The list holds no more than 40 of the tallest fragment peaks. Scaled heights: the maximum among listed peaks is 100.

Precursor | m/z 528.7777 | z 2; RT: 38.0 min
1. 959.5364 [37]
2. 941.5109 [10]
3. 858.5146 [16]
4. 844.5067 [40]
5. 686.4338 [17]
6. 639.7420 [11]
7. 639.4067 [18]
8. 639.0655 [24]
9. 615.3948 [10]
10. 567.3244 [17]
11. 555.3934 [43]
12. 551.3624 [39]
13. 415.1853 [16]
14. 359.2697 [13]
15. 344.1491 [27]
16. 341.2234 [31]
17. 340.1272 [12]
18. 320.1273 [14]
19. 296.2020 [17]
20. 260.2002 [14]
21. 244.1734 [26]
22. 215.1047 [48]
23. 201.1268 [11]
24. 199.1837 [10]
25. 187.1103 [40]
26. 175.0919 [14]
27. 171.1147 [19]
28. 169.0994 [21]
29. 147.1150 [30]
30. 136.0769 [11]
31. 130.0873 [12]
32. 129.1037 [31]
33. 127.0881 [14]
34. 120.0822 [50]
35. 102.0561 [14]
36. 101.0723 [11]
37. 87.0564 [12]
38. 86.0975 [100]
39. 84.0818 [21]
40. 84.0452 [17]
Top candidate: DGFAVPEPPK
Match confidence: 99%
Chemical formula: C49H73N11O15; Precursor error: +11.4 ppm; Intensity explained: 29%; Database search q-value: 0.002; Protein: ATP-dependent RNA helicase DDX42 (DDX42, Q86XP3); Observed mass: 1055.541 Da; Cleavage: one end was not made by the enzyme; Order not shown by the fragments: G2-F3, A4-V5, P6-E7
Fragment assignments:
1. 959.5364 [37] [unknown]
2. 941.5109 [10] [y9]
3. 858.5146 [16] [unknown]
4. 844.5067 [40] [unknown]
5. 686.4338 [17] [unknown]
6. 639.7420 [11] [unknown]
7. 639.4067 [18] [unknown]
8. 639.0655 [24] [unknown]
9. 615.3948 [10] [unknown]
10. 567.3244 [17] [y5]
11. 555.3934 [43] [unknown]
12. 551.3624 [39] [unknown]
13. 415.1853 [16] [unknown]
14. 359.2697 [13] [unknown]
15. 344.1491 [27] [unknown]
16. 341.2234 [31] [y3]
17. 340.1272 [12] [unknown]
18. 320.1273 [14] [b3]
19. 296.2020 [17] [unknown]
20. 260.2002 [14] [unknown]
21. 244.1734 [26] [y2]
22. 215.1047 [48] [unknown]
23. 201.1268 [11] [unknown]
24. 199.1837 [10] [unknown]
25. 187.1103 [40] [unknown]
26. 175.0919 [14] [unknown]
27. 171.1147 [19] [unknown]
28. 169.0994 [21] [unknown]
29. 147.1150 [30] [y1]
30. 136.0769 [11] [unknown]
31. 130.0873 [12] [y1-NH3]
32. 129.1037 [31] [y1-H2O]
33. 127.0881 [14] [unknown]
34. 120.0822 [50] [Imm-F]
35. 102.0561 [14] [Imm-E]
36. 101.0723 [11] [unknown]
37. 87.0564 [12] [unknown]
38. 86.0975 [100] [unknown]
39. 84.0818 [21] [Imm-K-NH3]
40. 84.0452 [17] [Imm-E-H2O]

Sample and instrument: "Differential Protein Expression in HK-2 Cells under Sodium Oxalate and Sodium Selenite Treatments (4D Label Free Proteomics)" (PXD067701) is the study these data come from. The specimen is from Homo sapiens. Sample details: strain: HK-2; material: cells; treatment: sodium oxalate. Proteins were subjected to digestion with trypsin. Fragmentation was carried out by HCD, with Q Exactive as the instrument.